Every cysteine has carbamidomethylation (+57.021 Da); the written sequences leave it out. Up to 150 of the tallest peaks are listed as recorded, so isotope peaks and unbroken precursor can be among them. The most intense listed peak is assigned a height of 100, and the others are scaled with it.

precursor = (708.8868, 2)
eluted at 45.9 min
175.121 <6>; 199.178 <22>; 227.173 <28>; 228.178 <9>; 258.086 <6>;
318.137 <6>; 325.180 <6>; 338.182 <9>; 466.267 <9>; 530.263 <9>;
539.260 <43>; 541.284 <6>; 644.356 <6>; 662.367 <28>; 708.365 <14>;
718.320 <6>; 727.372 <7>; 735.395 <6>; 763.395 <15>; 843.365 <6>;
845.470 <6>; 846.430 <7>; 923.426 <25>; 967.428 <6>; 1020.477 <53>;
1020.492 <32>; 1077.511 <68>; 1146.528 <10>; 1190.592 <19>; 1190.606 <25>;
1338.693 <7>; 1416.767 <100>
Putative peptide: LLLGPCTPVQYR
Probability: 0.99
PTMs: only the fixed ones | Molecular formula: C64H105N17O17S | Calculated mass: 1415.7595 Da | Backbone bonds with an ion: 8 of 11 | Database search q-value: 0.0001 | Source protein: Flavin-containing monooxygenase 5 (Fmo5, P97872) | Residues: 463-474 | Protein's organism: Mus musculus | Observed mass: 1415.759 Da
Annotated peaks:
1416.767 → p
1077.511 → y9
539.260 → y9(2+)
1020.492 → y8
662.367 → y5
227.173 → b2
923.426 → y7
199.178 → a2
1190.592 → y10
763.395 → y6
228.178 → b2 iso1
530.263 → y9-H2O(2+)
338.182 → y2
175.121 → y1

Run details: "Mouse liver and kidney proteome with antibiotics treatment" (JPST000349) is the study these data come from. Sample: Mus musculus. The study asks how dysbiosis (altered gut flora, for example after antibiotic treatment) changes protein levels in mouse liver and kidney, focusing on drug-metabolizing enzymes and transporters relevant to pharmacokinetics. Conditions of this sample: material: liver. Protease used: trypsin. Source instrument: TripleTOF 5600.